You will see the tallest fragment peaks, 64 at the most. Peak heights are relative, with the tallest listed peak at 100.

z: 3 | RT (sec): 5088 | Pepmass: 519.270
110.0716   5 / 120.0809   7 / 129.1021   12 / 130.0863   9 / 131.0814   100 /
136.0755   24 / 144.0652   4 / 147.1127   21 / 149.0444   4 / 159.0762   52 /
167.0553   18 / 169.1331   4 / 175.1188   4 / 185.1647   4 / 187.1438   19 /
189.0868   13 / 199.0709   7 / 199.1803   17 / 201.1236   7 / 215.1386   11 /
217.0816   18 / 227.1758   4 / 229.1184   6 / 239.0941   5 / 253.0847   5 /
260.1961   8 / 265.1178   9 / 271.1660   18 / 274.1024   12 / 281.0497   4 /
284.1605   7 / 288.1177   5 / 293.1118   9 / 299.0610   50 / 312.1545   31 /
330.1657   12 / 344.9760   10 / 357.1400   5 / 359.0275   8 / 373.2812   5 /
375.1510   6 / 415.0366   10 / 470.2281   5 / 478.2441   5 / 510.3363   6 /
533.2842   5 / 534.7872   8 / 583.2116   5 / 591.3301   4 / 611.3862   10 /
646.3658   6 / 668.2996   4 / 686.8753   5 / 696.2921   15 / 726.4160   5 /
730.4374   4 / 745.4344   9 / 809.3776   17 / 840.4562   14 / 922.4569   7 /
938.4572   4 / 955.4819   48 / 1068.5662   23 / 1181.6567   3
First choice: SADTLIDNDTHLIK
Estimated confidence: 99%
Modified residues: none
Formula: C66H110N18O25
Intensity explained: 65%
Bond coverage: 12 of 13
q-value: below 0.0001
Observed mass: 1554.788 Da
Stretches of unproven order: S1-A2
Annotation:
- 110.0716: H immonium
- 129.1021: y(1)-H2O
- 130.0863: y(1)-NH3
- 131.0814: a(2)
- 147.1127: y(1)
- 159.0762: b(2)
- 187.1438: y(3)++
- 189.0868: int. DT-CO
- 199.0709: int. DT-H2O
- 199.1803: int. LI-CO
- 201.1236: int. ID-CO
- 215.1386: int. TL
- 217.0816: int. DT
- 227.1758: int. LI
- 229.1184: int. ID
- 260.1961: y(2)
- 274.1024: b(3)
- 288.1177: int. ADT
- 312.1545: int. DTL-H2O
- 330.1657: int. DTL
- 357.1400: b(4)-H2O
- 373.2812: y(3)
- 375.1510: b(4)
- 470.2281: b(5)-H2O
- 478.2441: y(8)++
- 510.3363: y(4)
- 534.7872: y(9)++
- 591.3301: y(10)++
- 611.3862: y(5)
- 726.4160: y(6)
- 840.4562: y(7)
- 938.4572: y(8)-NH3
- 955.4819: y(8)
- 1068.5662: y(9)
- 1181.6567: y(10)

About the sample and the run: The material is from Arabidopsis thaliana. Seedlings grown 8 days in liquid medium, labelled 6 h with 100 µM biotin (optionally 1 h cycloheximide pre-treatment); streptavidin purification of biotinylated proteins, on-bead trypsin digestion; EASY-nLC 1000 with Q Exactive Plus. Recorded for this sample: material: seedlings; time: 8 days growth, 6 h biotin labelling; medium: liquid medium; extract: streptavidin-purified biotinylated proteins, on-bead trypsin digest. Proteins were cut into peptides with trypsin. Instrument of acquisition: Q Exactive Plus.